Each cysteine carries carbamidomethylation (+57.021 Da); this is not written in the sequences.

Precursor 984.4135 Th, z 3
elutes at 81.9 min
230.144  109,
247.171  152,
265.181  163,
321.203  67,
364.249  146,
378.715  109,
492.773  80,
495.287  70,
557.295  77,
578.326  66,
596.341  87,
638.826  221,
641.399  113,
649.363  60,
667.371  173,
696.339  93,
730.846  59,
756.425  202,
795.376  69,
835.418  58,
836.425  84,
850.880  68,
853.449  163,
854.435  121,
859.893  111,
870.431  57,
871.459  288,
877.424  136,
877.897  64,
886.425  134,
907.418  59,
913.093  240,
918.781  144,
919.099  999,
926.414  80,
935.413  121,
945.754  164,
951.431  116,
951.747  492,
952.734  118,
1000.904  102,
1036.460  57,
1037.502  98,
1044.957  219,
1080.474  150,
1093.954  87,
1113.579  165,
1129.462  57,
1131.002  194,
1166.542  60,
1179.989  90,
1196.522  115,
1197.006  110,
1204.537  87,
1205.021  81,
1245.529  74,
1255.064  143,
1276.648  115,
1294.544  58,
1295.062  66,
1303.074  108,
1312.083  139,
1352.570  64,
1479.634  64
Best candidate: K[+4.0251]NTFTAWS[+79.9663]DEES[+79.9663]DYEIDDR[+6.0201]DVNK[+4.0251] (99%)
Modifications: a SILAC label on K1, phosphorylation on S8, phosphorylation on S12, a heavy SILAC label on R19 and a SILAC label on K23; Theoretical neutral mass: 2950.2130 Da; Error: +1.9 ppm; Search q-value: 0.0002; Observed mass: 2950.219 Da; Order not fixed by the main ion series: K1-N2, T3-F4, S8-S12, R19-D20, N22-K23
Peak labels:
b2-NH3: 230.14
b2: 247.17
y2: 265.18
y5^2: 321.20
y3: 364.25
y6^2: 378.72
y8^2: 492.77
b4: 495.29
y9^2: 557.30
b5-H2O: 578.33
b5: 596.34
y10^2: 638.83
y5: 641.40
b6-H2O: 649.36
b6: 667.37
y11^2: 696.34
y12-H3PO4^2: 730.85
y6: 756.43
y13-H3PO4^2: 795.38
b7-NH3: 836.43
b7: 853.45
y7-NH3: 854.44
y14-H3PO4^2: 859.89
y7: 871.46
precursor-H3PO4^3: 951.75
y16-H3PO4^2: 1000.90
b9-H3PO4: 1037.50
y17-H3PO4^2: 1093.95
y9: 1113.58
y18-H3PO4^2: 1129.46
b10-H3PO4: 1166.54
y19-H3PO4^2: 1179.99
y10: 1276.65

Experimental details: Source organism: Homo sapiens. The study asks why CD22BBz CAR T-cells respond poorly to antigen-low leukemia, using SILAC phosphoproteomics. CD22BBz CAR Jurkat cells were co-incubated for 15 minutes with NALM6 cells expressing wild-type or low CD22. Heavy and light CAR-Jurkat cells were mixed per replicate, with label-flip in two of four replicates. Sample conditions: strain: Jurkat (CD22BBz CAR clone) co-incubated with NALM6; material: cells; time: 15 min co-incubation; extract: phosphopeptides (TiO2 and Fe-NTA enrichment); fraction: high pH fraction 6. Proteolysis was carried out with trypsin. Setup: Q Exactive HF-X, HCD.